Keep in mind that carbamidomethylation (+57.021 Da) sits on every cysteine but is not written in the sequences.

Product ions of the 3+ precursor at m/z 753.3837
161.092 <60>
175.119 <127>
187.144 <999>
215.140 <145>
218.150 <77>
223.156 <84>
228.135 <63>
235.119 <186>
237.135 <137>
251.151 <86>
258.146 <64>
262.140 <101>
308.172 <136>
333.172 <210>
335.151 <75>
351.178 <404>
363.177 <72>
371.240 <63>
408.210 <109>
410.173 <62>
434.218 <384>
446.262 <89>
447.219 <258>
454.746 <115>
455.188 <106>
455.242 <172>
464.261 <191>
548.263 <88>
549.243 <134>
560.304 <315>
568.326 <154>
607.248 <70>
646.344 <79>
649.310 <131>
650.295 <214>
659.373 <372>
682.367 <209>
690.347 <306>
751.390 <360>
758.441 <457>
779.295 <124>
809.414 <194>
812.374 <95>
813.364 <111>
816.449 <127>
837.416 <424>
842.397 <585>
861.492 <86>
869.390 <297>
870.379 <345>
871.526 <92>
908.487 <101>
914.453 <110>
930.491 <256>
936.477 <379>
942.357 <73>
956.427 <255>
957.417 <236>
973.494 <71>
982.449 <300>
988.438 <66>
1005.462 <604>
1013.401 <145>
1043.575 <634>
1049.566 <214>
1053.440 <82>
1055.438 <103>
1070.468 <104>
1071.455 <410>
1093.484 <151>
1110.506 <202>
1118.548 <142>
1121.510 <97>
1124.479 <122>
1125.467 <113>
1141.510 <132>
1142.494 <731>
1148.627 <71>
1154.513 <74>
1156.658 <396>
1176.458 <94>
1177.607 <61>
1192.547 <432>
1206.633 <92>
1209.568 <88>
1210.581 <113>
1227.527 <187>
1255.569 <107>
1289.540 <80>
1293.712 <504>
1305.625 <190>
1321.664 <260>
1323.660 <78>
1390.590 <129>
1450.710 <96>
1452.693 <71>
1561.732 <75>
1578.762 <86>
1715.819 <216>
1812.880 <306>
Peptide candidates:
1. NRHPGQFVLVQLDTEYGER - 0.90
Mods: none
Molecular formula: C99H152N30O31
Source protein: Sulfide dehydrogenase subunit beta (sudB, A0A0B7GTU7)
Position in protein: 27-45
Measured neutral mass: 2257.129 Da
Residues the ladder does not order: N1-H3, P4-Q6, L12-E18
Assignments: 1192.547: y10-17; 837.416: b7; 936.477: b8; 690.347: b6; 982.449: y8; 1049.566: b9; 1110.506: y9; 809.414: a7; 1305.625: y11-17; 1093.484: y9-17; 175.119: y1; 1210.581: y10 iso1; 408.210: b3; 908.487: a8; 1209.568: y10; 1148.627: b10
Probably co-isolated: VHAFINCYIANSGYTNVCR, charge 3, m/z 753.69; its peaks: 237.135: b2; 308.172: b3; 335.151: y2; 434.218: y3; 455.242: b4; 548.263: y4; 568.326: b5; 649.310: y5; 682.367: b6; 812.374: y6; 842.397: b7; 869.390: y7; 956.427: y8; 1005.462: b8; 1070.468: y9; 1118.548: b9; 1141.510: y10

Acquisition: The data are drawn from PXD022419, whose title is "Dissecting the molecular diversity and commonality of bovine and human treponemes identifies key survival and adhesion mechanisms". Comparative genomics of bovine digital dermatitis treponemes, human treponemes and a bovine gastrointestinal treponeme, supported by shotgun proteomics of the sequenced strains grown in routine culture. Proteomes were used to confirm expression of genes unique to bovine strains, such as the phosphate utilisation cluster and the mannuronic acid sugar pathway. Sample conditions: organism: Treponema phagedenis; material: cell pellet. Cleavage enzyme: trypsin. Spectrometer: Q Exactive.